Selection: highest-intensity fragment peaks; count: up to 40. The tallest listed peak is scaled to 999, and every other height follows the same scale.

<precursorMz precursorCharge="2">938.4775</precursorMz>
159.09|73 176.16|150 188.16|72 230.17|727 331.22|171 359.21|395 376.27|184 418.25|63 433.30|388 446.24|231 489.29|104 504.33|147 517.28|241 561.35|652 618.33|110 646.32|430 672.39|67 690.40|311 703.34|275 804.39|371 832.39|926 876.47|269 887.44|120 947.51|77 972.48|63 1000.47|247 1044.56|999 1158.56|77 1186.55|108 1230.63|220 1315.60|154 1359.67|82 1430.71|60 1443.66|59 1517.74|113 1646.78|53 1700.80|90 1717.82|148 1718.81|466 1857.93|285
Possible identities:
1) [TMT6plex]-ESAEGEPAWEGAGK[TMT6plex] (0.99)
Share of listed intensity explained: 86%; Bond coverage: 13 of 13; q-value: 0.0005; Observed mass: 1874.940 Da; Stretches of unproven order: none
Explained peaks: imm(W) (159.09); whole tag (230.17); a1 (331.22); b1 (359.21); y1 (376.27); a2 (418.25); y2 (433.30); b2 (446.24); a3 (489.29); y3 (504.33); b3 (517.28); y4 (561.35); a4 (618.33); b4 (646.32); y5-H2O (672.39); y5 (690.40); b5 (703.34); a6 (804.39); b6 (832.39); y6 (876.47); y7 (947.51); a8 (972.48); b8 (1000.47); y8 (1044.56); a9 (1158.56); b9 (1186.55); y10 (1230.63); b10 (1315.60); y11 (1359.67); y12 (1430.71); b12 (1443.66); y13 (1517.74)

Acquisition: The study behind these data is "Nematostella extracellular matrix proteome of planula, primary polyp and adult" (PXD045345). Taxonomy: Nematostella vectensis. Sample conditions: material: decellularized mesoglea (extracellular matrix). The digest was prepared with trypsin. The instrument was Q Exactive.